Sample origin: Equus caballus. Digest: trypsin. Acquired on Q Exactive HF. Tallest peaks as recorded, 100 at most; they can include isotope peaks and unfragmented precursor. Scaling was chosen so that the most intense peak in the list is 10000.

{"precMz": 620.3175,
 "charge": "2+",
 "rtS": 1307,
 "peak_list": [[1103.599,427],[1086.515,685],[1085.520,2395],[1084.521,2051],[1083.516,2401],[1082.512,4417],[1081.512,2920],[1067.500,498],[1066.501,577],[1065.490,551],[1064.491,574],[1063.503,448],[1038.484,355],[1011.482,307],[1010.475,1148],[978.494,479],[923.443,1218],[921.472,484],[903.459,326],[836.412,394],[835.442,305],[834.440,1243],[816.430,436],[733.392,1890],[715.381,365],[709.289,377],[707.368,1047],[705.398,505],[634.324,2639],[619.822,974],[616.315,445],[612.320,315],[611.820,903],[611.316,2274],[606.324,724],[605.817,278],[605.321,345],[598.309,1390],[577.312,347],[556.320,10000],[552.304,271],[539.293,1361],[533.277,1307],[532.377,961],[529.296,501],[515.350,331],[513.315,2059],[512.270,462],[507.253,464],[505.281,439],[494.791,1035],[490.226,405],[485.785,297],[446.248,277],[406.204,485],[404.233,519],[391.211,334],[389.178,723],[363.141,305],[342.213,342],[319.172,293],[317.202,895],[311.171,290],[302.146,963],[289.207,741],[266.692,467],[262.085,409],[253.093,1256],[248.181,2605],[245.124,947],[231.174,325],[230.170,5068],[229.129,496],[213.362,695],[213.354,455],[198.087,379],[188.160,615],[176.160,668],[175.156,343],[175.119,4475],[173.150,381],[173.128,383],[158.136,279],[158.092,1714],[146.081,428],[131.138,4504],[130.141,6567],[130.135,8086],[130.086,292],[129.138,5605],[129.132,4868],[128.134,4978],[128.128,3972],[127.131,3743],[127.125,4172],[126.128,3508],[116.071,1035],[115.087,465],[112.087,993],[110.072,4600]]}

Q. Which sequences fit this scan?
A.
1) [+229.1629]-SSETVTSGSR | high

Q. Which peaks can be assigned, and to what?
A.
112.087: imm. R-NH3
126.128: tag reporter
127.125: tag reporter
127.131: tag reporter
128.128: tag reporter
128.134: tag reporter
129.132: tag reporter
129.138: tag reporter
130.135: tag reporter
130.141: tag reporter
131.138: tag reporter
158.092: y1-NH3+
175.119: y1+
230.170: tag ion
231.174: tag ion 13C
245.124: y2-NH3+
289.207: a1+
302.146: y3-NH3+
317.202: b1+
319.172: y3+
389.178: y4-NH3+
404.233: b2+
406.204: y4+
490.226: y5-NH3+
505.281: a3+
507.253: y5+
533.277: b3+
606.324: y6+
611.316: prec-H2O++
611.820: prec-H2O++ 13C
612.320: prec-H2O++ 13C2
616.315: b4-H2O+
634.324: b4+
705.398: a5+
707.368: y7+
715.381: b5-H2O+
733.392: b5+
816.430: b6-H2O+
834.440: b6+
835.442: b6+ 13C
836.412: y8+
903.459: b7-H2O+
921.472: b7+
923.443: y9+
978.494: b8+

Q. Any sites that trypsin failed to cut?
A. No, none.

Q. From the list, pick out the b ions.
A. b1, b2, b3, b4, b5, b6, b7 and b8.

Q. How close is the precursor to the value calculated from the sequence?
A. From the calculated m/z, 620.3226, an error of -8.1 ppm follows.

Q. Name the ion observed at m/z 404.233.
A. At m/z 404.233 the ion is b2+, which denotes the first 2 residues (SS), charge 1+.